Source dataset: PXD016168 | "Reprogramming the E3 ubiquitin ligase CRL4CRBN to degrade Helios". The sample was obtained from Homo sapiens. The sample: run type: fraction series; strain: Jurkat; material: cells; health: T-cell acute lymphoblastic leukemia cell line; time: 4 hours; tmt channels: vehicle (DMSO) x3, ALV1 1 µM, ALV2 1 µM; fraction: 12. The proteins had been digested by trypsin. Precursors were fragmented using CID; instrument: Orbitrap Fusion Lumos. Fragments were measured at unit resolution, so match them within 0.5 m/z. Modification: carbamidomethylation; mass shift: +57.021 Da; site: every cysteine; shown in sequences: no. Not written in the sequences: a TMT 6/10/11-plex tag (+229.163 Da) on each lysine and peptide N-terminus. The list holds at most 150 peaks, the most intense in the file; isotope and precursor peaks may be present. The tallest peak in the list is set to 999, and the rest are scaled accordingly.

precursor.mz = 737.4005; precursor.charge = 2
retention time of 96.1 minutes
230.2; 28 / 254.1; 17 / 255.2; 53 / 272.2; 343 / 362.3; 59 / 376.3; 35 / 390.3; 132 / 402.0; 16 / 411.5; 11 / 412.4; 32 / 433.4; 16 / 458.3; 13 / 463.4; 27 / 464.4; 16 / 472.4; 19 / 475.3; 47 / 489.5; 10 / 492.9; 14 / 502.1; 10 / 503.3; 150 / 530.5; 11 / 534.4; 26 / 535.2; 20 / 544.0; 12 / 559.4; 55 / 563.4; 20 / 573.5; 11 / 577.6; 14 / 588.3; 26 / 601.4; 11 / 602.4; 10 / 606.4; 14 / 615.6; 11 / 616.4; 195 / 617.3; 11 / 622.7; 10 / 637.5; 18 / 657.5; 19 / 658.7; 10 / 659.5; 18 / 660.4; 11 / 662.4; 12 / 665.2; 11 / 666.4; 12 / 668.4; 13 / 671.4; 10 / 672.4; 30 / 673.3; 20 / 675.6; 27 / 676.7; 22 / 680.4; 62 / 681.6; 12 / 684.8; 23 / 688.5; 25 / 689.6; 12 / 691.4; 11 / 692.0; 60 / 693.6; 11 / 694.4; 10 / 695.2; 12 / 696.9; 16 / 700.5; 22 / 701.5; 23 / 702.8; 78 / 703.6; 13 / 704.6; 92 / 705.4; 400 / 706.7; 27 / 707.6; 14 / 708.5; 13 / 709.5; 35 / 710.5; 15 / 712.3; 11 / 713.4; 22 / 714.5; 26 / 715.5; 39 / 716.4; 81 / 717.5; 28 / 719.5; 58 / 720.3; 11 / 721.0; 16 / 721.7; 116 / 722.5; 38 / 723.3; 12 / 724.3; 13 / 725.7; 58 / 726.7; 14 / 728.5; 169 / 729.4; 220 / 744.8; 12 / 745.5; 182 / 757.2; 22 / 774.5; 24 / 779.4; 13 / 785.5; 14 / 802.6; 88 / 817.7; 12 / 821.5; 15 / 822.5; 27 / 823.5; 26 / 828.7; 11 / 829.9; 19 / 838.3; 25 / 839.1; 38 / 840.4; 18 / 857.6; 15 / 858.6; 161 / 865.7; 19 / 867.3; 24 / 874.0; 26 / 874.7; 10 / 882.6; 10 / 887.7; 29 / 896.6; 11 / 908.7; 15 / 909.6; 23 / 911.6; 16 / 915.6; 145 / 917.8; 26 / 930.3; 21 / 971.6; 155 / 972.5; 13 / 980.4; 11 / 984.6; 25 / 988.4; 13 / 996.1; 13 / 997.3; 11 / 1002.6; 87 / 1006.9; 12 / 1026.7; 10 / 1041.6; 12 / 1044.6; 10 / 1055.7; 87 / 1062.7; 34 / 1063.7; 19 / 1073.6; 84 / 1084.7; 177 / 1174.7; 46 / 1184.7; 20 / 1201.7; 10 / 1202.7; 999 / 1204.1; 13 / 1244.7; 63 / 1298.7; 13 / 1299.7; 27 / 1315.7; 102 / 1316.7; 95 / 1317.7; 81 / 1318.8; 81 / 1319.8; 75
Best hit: CLIEGLSAEPR - firm
Chemical formula: C60[13C]4H109N16[15N]O20S
Calculated monoisotopic mass: 1472.7860 Da
Explained intensity: 53%
Neutral mass: 1472.786 Da
Order not fixed by the main ion series: none
Fragment assignments:
y(2)-17 255.2
y(2) 272.2
a(1) 362.3
b(1) 390.3
a(2) 475.3
b(2) 503.3
y(5) 559.4
b(3) 616.4
b(3) iso1 617.3
y(6) 672.4
prec-18^2+ 728.5
y(7) 729.4
b(4) 745.5
a(5) 774.5
b(5) 802.6
y(8) 858.6
b(6) 915.6
y(9) 971.6
y(9) iso1 972.5
b(7)-18 984.6
b(7) 1002.6
b(8)-18 1055.7
b(8) 1073.6
y(10) 1084.7
a(9) 1174.7
b(9) 1202.7
b(10) 1299.7